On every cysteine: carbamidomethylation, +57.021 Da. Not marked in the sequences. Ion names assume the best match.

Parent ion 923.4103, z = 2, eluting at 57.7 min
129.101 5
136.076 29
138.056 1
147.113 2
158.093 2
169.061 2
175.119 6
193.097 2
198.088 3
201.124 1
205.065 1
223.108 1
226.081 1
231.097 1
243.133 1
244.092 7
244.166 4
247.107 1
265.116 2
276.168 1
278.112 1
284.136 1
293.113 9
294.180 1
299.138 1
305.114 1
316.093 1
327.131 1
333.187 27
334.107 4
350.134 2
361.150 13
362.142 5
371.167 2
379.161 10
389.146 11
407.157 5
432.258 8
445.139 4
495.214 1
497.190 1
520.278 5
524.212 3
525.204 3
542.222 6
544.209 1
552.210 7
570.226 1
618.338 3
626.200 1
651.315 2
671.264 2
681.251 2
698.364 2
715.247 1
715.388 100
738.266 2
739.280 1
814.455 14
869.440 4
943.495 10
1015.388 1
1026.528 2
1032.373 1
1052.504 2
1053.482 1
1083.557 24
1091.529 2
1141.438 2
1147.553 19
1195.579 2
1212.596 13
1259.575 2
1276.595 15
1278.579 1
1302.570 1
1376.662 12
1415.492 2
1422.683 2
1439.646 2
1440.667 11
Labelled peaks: y1 +R = 175.119, y2 +T = 276.168, y3 +G = 333.187, y4 +V = 432.258, y5 +W = 618.338, y6 +P = 715.388, y7 +V = 814.455, y8 +E = 943.495, y10 +GM(+15.99) = 1147.553, y11 +E = 1276.595, y12 +Y = 1439.646, b3 +EGG = 244.092, b4 +Y = 407.157, b5 +Y = 570.226, b9 = 1032.373, y1-NH3 = 158.093, y6-NH3 = 698.364, y9-CH4SO = 1026.528, y10-CH4SO = 1083.557, y11-CH4SO = 1212.596, y11-NH3 = 1259.575, b2-H2O = 169.061, b3-H2O = 226.081, b4-H2O = 389.146, b5-H2O = 552.210, b6-H2O = 681.251, b7-H2O = 738.266, a4 = 379.161, a5 = 542.222, int GM(+15.99) = 205.065, int YE-CO = 265.116, int GGY = 278.112, int PW = 284.136, int YE = 293.113, int YY-CO = 299.138, int EGM(+15.99)-H2O = 316.093, int YY = 327.131, int EGM(+15.99) = 334.107, int YEG = 350.134, imm. Y = 136.076
Suggested sequence: EGGYYEGM(+15.99)EVPWVGTR
Posterior probability: 0.99
Other possibilities: none in contention
Mods: oxidation on M8
Precursor error: +1.1 ppm
Share of listed intensity explained: 76%
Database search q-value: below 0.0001
Species: Sordaria macrospora
Measured neutral mass: 1844.806 Da
Order not fixed by the main ion series: E1-G3, G7-M8

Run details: The sample was taken from Sordaria macrospora. Sample details: strain: R19027 (wild type); genotype: wild type; genome: PRJNA391581; material: mycelium; time: 7 days; medium: BMM liquid medium; method: trypsin digestion, pH 8. Digestion enzyme: trypsin.